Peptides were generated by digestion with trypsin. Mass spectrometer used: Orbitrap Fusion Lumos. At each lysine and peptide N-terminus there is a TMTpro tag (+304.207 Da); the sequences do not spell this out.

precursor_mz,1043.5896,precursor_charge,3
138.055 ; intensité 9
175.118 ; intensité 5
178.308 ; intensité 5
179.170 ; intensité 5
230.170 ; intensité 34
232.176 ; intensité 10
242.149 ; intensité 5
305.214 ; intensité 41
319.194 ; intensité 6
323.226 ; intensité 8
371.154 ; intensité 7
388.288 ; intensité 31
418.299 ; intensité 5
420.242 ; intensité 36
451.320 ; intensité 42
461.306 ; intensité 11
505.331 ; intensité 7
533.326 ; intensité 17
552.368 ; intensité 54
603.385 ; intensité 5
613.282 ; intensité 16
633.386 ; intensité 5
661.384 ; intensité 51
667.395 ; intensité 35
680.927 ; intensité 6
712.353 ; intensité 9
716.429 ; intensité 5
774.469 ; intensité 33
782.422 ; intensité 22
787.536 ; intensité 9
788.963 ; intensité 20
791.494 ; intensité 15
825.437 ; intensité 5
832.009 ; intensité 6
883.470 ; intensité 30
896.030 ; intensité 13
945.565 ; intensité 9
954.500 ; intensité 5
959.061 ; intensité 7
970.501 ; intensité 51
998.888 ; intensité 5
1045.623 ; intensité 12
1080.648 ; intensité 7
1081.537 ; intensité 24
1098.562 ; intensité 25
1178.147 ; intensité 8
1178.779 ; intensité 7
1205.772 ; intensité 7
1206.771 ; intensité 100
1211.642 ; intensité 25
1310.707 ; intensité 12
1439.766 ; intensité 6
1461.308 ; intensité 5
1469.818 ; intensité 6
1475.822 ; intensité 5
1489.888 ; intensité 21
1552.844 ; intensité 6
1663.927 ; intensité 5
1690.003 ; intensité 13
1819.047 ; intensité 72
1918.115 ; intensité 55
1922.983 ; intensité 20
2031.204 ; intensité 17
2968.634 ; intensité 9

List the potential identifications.
DLQIKPGESLEVIQSTDDTK (prob. 99%)

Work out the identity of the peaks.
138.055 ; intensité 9 n/a
175.118 ; intensité 5 n/a
178.308 ; intensité 5 n/a
179.170 ; intensité 5 n/a
230.170 ; intensité 34 n/a
232.176 ; intensité 10 n/a
242.149 ; intensité 5 int LQ
305.214 ; intensité 41 intact tag
319.194 ; intensité 6 n/a
323.226 ; intensité 8 n/a
371.154 ; intensité 7 int PGES
388.288 ; intensité 31 n/a
418.299 ; intensité 5 n/a
420.242 ; intensité 36 b(1)
451.320 ; intensité 42 y(1)
461.306 ; intensité 11 n/a
505.331 ; intensité 7 a(2)
533.326 ; intensité 17 b(2)
552.368 ; intensité 54 y(2)
603.385 ; intensité 5 n/a
613.282 ; intensité 16 int PGESLE
633.386 ; intensité 5 a(3)
661.384 ; intensité 51 b(3)
667.395 ; intensité 35 y(3)
680.927 ; intensité 6 b(7)^2+
712.353 ; intensité 9 n/a
716.429 ; intensité 5 int KPGE
774.469 ; intensité 33 b(4)
782.422 ; intensité 22 y(4)
787.536 ; intensité 9 int LQIK
788.963 ; intensité 20 b(9)^2+
791.494 ; intensité 15 n/a
825.437 ; intensité 5 n/a
832.009 ; intensité 6 n/a
883.470 ; intensité 30 y(5)
896.030 ; intensité 13 n/a
945.565 ; intensité 9 n/a
954.500 ; intensité 5 n/a
959.061 ; intensité 7 n/a
970.501 ; intensité 51 y(6)
998.888 ; intensité 5 n/a
1045.623 ; intensité 12 n/a
1080.648 ; intensité 7 n/a
1081.537 ; intensité 24 y(7)-NH3
1098.562 ; intensité 25 y(7)
1178.147 ; intensité 8 y(16)^2+
1178.779 ; intensité 7 a(5)
1205.772 ; intensité 7 n/a
1206.771 ; intensité 100 b(5)
1211.642 ; intensité 25 y(8)
1310.707 ; intensité 12 y(9)
1439.766 ; intensité 6 y(10)
1461.308 ; intensité 5 n/a
1469.818 ; intensité 6 n/a
1475.822 ; intensité 5 n/a
1489.888 ; intensité 21 b(8)
1552.844 ; intensité 6 y(11)
1663.927 ; intensité 5 n/a
1690.003 ; intensité 13 b(10)
1819.047 ; intensité 72 b(11)
1918.115 ; intensité 55 b(12)
1922.983 ; intensité 20 y(15)
2031.204 ; intensité 17 b(13)
2968.634 ; intensité 9 n/a

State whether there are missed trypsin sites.
The peptide contains none.